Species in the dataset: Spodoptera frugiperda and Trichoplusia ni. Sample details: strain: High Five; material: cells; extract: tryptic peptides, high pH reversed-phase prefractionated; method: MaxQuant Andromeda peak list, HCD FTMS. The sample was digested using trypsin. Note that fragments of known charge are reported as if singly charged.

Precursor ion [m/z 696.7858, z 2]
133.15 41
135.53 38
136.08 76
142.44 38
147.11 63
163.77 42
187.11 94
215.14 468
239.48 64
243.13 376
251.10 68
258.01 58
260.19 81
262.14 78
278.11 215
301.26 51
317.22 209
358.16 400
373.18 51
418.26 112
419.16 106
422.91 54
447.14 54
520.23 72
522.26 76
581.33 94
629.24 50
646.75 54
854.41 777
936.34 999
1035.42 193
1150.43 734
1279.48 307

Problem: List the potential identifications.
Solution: IEDVGEDDEEDK
Confidence: 99%

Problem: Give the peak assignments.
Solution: 147.11 [y1], 215.14 [a2], 243.13 [b2], 262.14 [y2], 358.16 [b3], 373.18 [y3-18], 520.23 [y4], 936.34 [y8], 1035.42 [y9], 1150.43 [y10], 1279.48 [y11]

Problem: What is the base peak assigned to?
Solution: The m/z 936.34 peak is y8, meaning the last 8 residues (GEDDEEDK), charge 1+.